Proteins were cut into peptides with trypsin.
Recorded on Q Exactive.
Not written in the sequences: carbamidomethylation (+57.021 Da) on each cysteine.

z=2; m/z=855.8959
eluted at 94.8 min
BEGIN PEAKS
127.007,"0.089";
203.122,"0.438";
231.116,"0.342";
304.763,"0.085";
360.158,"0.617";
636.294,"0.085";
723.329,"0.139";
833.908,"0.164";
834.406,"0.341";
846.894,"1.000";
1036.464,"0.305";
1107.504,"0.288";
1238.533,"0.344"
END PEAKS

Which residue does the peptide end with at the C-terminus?
Lysine, i.e. K.

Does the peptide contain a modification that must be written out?
No reportable modification.

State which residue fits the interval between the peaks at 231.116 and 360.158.
Difference 129.042, in line with glutamate (E) (residue mass 129.043).

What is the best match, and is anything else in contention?
MVEIMANQASTCDLK
Assignment confidence: 0.99

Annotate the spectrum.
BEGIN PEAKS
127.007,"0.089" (unassigned);
203.122,"0.438" (a2+);
231.116,"0.342" (b2+);
304.763,"0.085" (unassigned);
360.158,"0.617" (b3+);
636.294,"0.085" (y5+);
723.329,"0.139" (y6+);
833.908,"0.164" (unassigned);
834.406,"0.341" (unassigned);
846.894,"1.000" (prec-H2O++);
1036.464,"0.305" (y9+);
1107.504,"0.288" (y10+);
1238.533,"0.344" (y11+)
END PEAKS

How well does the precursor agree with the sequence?
m/z calculated: 855.8966. Resulting error: -0.8 ppm.

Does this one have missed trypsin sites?
None were missed.